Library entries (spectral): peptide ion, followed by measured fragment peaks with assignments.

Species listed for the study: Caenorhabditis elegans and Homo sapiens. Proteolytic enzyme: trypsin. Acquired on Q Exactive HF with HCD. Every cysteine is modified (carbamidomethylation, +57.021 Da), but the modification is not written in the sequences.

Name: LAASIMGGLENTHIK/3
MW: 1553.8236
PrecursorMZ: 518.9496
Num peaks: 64
110.07 19 Imm-H
120.08 18
129.10 7 y1-H2O
136.08 37
143.08 13 int AA
143.12 9
147.11 16 y1
155.12 8
157.13 100 a2
159.08 6 int AS
169.13 13
173.13 33 int SI-CO
185.13 76 b2
189.07 8 int MG
201.12 22 int SI
210.06 15
212.10 10 int AAS-H2O
217.14 15
223.16 8 int HI-CO
226.16 5
228.13 5 int GGL
230.11 17 int AAS
239.11 8 int TH
246.09 10 int MGG
251.15 18 int HI
254.15 40 int ASI-H2O
256.17 10 b3
260.20 14 y2
272.16 17 int ASI
283.14 5
297.19 10
299.06 6
315.21 7 a4
325.19 28 b4-H2O
331.18 6
343.20 12 b4
362.20 5 y6-H2O(2+)
397.25 24 y3
401.29 5
464.19 6
482.20 9 int ENTH
484.76 8 y9(2+)
498.30 10 y4
550.28 9 y10(2+)
595.30 7
612.34 21 y5
681.34 7
709.33 12
723.38 8 y6-H2O
741.25 5
741.39 28 y6
746.42 7
765.39 7
794.42 7
822.41 16
840.36 6
854.47 9 y7
911.49 18 y8
925.45 7
951.51 8
953.45 7
968.52 74 y9
1082.51 6
1099.56 41 y10
Probability correct: 0.99

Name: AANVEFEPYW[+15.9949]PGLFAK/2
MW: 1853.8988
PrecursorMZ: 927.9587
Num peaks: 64
129.10 8 y1-H2O
130.09 5 y1-NH3
136.08 7 Imm-Y
143.08 19 b2
147.11 11 y1
155.08 6 int PG
157.13 6
169.10 7
175.09 13
185.13 11
186.09 11 int AN
186.12 21 int NV-CO
197.13 7
212.10 6
214.12 14 int NV
218.15 9 y2
229.12 6 int VE
233.13 6 int PY-CO
240.13 7
257.12 64 b3
261.12 9 int PY
268.17 16 int PGL
277.12 7 int EF
285.16 6 int ANV
301.15 6
311.17 9
328.20 22 a4
339.20 5
341.14 5
343.16 10 int NVE
343.23 9
356.19 15 b4
365.22 16 y3
386.16 5
387.24 9
397.17 6
415.24 9 int PGLF
440.21 9
445.19 5
458.28 7
463.20 23 int PYW[+15.9949]
468.20 7
485.23 8 b5
486.27 12 int PGLFA
535.32 6 y5
614.38 5
632.38 100 y6
688.36 9
730.36 5 int PYW[+15.9949]PGL
816.44 24
834.46 9 y7
872.48 5
973.53 8
974.54 9
1086.62 6
1087.62 8
1094.57 34 y9
1199.70 6
1200.71 12
1223.61 7 y10
1299.77 8
1370.70 9
1371.69 5
1499.71 6 y12
Probability correct: 0.85

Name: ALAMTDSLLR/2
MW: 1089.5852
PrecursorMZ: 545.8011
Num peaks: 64
84.05 6
84.08 11
86.10 100 Imm-L/I
87.06 4
100.08 5
101.07 9
102.06 7
104.05 5 Imm-M
110.07 16
120.08 32
127.09 7
129.10 17
130.09 9
131.12 4
136.08 10
141.10 5
143.12 14
144.10 6
147.11 21
157.13 51 a2
169.10 4
169.13 6
171.11 10
173.13 6 int SL-CO
175.09 7
175.12 20 y1
183.11 4 int SL-H2O
185.09 5
185.13 42 b2
187.11 5
195.15 5
197.13 5
199.18 10 int LL-CO
201.12 7 int SL
203.10 22
204.13 6
211.14 5
213.09 5
215.10 3
215.14 4
227.18 6 int LL
240.13 4
242.15 6
244.16 7
256.17 15 b3
257.16 5
258.15 8
260.20 4
267.11 7
272.16 5
275.17 6
286.14 9
289.19 4
331.17 10
345.17 4
400.22 4
414.18 4
472.28 3
488.32 14 y4
493.21 4
603.34 6 y5
704.39 19 y6
835.44 13 y7
906.47 25 y8
Probability correct: 0.99